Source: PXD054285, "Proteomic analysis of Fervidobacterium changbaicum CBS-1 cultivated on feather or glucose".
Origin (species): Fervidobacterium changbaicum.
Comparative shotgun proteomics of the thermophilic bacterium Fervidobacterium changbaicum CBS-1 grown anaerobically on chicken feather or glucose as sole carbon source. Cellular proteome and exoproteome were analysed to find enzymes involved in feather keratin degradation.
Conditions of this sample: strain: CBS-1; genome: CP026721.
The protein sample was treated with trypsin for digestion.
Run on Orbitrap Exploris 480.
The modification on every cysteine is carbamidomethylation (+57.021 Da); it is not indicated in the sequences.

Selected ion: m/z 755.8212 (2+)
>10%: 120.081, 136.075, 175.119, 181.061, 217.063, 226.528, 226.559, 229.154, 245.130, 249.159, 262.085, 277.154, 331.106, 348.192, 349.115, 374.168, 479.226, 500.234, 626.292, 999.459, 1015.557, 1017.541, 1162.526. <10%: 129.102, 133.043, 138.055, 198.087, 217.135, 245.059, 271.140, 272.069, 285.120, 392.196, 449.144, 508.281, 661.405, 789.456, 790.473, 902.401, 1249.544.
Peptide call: M(+15.99)NSYPFEFSGGMK (prob. 0.99)
Mods: oxidation on M1; Theoretical neutral mass: 1509.6268 Da; Precursor error: +0.7 ppm; Bonds covered: 7 of 12; Source protein: ABC transporter ATP-binding protein (CBS1_06665, A0ABX5QSK8); Order not shown by the fragments: M1-N2, F6-E7, G10-K13
Ion assignments:
392.196 → y4
479.226 → y5 +S
626.292 → y6 +F
902.401 → y8 +FE
999.459 → y9 +P
500.234 → y9++
1162.526 → y10 +Y
1249.544 → y11 +S
262.085 → b2 +M(+15.99)N
349.115 → b3 +S
129.102 → y1-H2O
198.087 → b2-CH4SO
245.059 → b2-NH3
285.120 → b3-CH4SO
331.106 → b3-H2O
374.168 → PFE internal
120.081 → imm(F)
136.075 → imm(Y)